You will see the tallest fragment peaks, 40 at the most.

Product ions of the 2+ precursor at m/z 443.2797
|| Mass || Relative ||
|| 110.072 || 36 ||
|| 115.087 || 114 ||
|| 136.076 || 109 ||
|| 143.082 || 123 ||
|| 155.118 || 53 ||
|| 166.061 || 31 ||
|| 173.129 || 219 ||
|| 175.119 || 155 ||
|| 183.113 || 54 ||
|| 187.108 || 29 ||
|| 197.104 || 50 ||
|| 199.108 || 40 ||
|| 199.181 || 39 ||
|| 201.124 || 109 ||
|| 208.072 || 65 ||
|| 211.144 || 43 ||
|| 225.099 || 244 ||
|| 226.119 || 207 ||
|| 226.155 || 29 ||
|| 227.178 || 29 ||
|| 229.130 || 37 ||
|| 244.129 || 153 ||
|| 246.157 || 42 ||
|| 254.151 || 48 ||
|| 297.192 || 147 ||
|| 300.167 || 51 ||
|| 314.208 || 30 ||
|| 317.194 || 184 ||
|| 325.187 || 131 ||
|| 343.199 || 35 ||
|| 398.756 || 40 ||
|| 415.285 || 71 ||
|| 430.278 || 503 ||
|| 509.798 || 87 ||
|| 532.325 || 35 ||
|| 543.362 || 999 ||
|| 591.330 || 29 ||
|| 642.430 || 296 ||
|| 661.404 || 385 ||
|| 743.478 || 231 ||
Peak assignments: 175.119 (y1), 246.157 (y2), 317.194 (y3), 430.278 (y4), 543.362 (y5), 642.430 (y6), 743.478 (y7), 143.082 (b2), 244.129 (b3), 343.199 (b4), 229.130 (y2-NH3), 300.167 (y3-NH3), 398.756 (y8-H2O^2), 226.119 (b3-H2O), 325.187 (b4-H2O), 115.087 (a2), 173.129 (int TV-CO), 183.113 (int TV-H2O), 199.181 (int II-CO), 201.124 (int TV), 227.178 (int II), 314.208 (int TVI)
Candidate: AATVIIAAR (prob. 99%)
Calculated monoisotopic mass: 884.5444 Da | Share of listed intensity explained: 71% | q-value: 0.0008 | Species: Homo sapiens | Order taken from the database: none

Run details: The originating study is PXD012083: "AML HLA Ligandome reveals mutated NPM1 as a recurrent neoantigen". Derived from Homo sapiens. Sample details: clinical group: acute myeloid leukemia; extract: HLA-bound peptides (immunoprecipitation). Which protease was used? None; the peptides were measured undigested. Method used for fragmentation: HCD.